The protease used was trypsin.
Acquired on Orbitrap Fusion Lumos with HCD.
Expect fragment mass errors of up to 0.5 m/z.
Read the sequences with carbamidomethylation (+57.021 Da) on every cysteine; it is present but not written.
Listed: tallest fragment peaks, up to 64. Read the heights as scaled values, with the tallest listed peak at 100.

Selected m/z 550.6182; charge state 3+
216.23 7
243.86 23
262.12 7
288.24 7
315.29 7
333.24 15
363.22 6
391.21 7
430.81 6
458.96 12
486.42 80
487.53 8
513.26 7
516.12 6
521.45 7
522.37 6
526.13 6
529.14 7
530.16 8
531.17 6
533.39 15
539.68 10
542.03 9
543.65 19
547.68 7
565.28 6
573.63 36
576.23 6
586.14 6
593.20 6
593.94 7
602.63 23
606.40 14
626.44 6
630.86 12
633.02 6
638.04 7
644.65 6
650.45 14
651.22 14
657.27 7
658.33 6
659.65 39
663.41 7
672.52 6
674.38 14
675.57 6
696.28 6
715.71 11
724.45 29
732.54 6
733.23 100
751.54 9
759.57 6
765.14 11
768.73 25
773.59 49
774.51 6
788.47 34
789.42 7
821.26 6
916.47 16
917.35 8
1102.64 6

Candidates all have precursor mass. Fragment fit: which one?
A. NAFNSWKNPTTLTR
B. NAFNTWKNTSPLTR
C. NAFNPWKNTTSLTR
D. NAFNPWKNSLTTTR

B
Matching b and y ions: 7 for A, 15 for B, 7 for C and 7 for D.

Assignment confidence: confident, 99%
Interpreted peaks:
| m/z | ion |
|---|---|
| 733.23 | y12^2 |
| 486.42 | y4 |
| 659.65 | y11^2 |
| 573.63 | y5 |
| 788.47 | y7 |
| 768.73 | y13^2 |
| 243.86 | y4^2 |
| 602.63 | y10^2 |
| 916.47 | y8 |
| 333.24 | b3 |
| 650.45 | y11-H2O^2 |
| 674.38 | y6 |
| 458.96 | y8^2 |
| 539.68 | b9^2 |
| 530.16 | b5-H2O or b9-H2O^2 |
| 917.35 | y8 M+1 |
| 487.53 | y4 M+1 |
| 789.42 | y7 M+1 |
| 315.29 | b3-H2O |
| 1102.64 | y9 |
| 675.57 | y6 M+1 |